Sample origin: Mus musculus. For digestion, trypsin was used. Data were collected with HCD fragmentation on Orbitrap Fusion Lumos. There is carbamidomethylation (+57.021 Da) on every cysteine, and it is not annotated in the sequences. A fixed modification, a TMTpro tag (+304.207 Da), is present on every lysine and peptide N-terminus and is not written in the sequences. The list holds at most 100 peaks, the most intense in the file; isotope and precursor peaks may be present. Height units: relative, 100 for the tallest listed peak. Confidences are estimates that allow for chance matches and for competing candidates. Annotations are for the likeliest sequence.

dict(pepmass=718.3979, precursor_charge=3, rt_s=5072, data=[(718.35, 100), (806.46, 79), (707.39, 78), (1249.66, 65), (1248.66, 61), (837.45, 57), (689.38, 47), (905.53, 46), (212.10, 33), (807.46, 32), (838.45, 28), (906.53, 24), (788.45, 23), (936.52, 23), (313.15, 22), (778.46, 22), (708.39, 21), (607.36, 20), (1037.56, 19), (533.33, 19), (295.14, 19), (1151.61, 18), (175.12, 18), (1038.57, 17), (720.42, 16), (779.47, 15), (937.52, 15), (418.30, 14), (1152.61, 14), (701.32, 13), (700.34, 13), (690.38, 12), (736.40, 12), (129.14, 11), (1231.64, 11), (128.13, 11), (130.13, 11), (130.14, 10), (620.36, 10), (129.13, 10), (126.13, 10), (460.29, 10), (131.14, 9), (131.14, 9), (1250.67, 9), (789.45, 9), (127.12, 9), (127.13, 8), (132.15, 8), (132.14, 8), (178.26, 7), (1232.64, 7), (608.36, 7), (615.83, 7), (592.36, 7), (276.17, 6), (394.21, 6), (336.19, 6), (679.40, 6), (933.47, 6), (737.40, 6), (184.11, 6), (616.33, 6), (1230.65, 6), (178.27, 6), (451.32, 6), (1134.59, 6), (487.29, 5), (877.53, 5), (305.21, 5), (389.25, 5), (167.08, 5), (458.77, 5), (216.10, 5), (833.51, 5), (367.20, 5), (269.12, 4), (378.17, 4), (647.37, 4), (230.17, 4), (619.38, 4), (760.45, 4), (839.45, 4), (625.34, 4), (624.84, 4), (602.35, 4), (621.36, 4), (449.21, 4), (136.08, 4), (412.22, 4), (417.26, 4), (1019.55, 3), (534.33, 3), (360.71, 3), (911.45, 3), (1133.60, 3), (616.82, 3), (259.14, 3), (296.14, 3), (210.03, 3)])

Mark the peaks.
[(175.12, "y(1) +R"), (276.17, "y(2) +T"), (389.25, "y(3) +I"), (460.29, "y(4) +A"), (607.36, "y(5) +F"), (736.40, "y(6) +E"), (837.45, "y(7) +T"), (936.52, "y(8) +V"), (1037.56, "y(9) +T"), (1151.61, "y(10) +N"), (1248.66, "y(11) +P"), (624.84, "y(11) 2+"), (418.30, "b(1) +L"), (533.33, "b(2) +D"), (620.36, "b(3) +S"), (707.39, "b(4) +S"), (806.46, "b(5) +V"), (905.53, "b(6) +V"), (259.14, "y(2)-NH3"), (1019.55, "y(9)-H2O"), (1133.60, "y(10)-H2O"), (1134.59, "y(10)-NH3"), (1230.65, "y(11)-H2O"), (1231.64, "y(11)-NH3"), (615.83, "y(11)-H2O 2+"), (602.35, "b(3)-H2O"), (689.38, "b(4)-H2O"), (788.45, "b(5)-H2O"), (592.36, "a(3)"), (679.40, "a(4)"), (778.46, "a(5)"), (877.53, "a(6)"), (184.11, "int PN-CO"), (212.10, "int PN"), (216.10, "int NT"), (295.14, "int PNT-H2O"), (313.15, "int PNT"), (378.17, "int TEF"), (412.22, "int VPNT"), (449.21, "int TEFA"), (305.21, "cleaved tag"), (126.13, "reporter"), (127.12, "reporter"), (127.13, "reporter"), (128.13, "reporter"), (129.13, "reporter"), (129.14, "reporter"), (130.13, "reporter"), (130.14, "reporter"), (131.14, "reporter"), (131.14, "reporter"), (132.14, "reporter"), (132.15, "reporter"), (296.14, "int PNT-H2O 13C"), (534.33, "b(2) 13C"), (608.36, "y(5) 13C"), (616.33, "y(11)-H2O 2+ 13C"), (621.36, "b(3) 13C"), (625.34, "y(11) 2+ 13C"), (690.38, "b(4)-H2O 13C"), (708.39, "b(4) 13C"), (737.40, "y(6) 13C"), (779.47, "a(5) 13C"), (789.45, "b(5)-H2O 13C"), (807.46, "b(5) 13C"), (838.45, "y(7) 13C"), (839.45, "y(7) 13C2"), (906.53, "b(6) 13C"), (937.52, "y(8) 13C"), (1038.57, "y(9) 13C"), (1152.61, "y(10) 13C"), (1232.64, "y(11)-NH3 13C"), (1249.66, "y(11) 13C"), (1250.67, "y(11) 13C2")]

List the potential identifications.
LDSSVVPNTVTEFAITR, firm, 99%

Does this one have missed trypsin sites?
None present.